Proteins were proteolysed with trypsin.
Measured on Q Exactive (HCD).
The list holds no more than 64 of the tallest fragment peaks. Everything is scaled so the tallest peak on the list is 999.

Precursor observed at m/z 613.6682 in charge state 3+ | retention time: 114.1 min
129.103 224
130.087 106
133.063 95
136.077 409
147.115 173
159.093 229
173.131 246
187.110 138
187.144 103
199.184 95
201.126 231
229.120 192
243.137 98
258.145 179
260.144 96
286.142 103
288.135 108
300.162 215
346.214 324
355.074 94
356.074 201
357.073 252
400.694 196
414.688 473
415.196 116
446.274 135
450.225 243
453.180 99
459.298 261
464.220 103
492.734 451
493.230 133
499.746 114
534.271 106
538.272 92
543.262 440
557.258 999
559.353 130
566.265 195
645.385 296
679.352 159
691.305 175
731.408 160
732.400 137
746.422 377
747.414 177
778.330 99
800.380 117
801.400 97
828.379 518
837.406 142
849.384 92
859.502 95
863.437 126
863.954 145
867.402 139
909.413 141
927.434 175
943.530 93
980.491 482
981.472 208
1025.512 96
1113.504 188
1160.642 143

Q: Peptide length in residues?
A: 16 residues in total.

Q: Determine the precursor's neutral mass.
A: Subtract 1.00728 from the m/z and multiply the result by 3: 1837.983 Da.

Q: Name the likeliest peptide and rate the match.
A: IDEAHITEALTWLAQK [99%]

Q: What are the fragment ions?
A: y1-18 (129.103), y1-17 (130.087), y1 (147.115), imm W (159.093), a2 (201.126), b2 (229.120), y2-17 (258.145), y3 (346.214), internal DEAH (453.180), y4 (459.298), b10-18^2+ (538.272), b5 (566.265), y5 (645.385), b6 (679.352), y13-18^2+ (732.400), y6 (746.422), y7 (859.502), y15^2+ (863.437), b8 (909.413), b9 (980.491), y10 (1160.642)

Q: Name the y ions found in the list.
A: y1, y3, y4, y5, y6, y7, y10 and y15.

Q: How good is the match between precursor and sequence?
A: By calculation the m/z is 613.6597, which means an error of +13.8 ppm.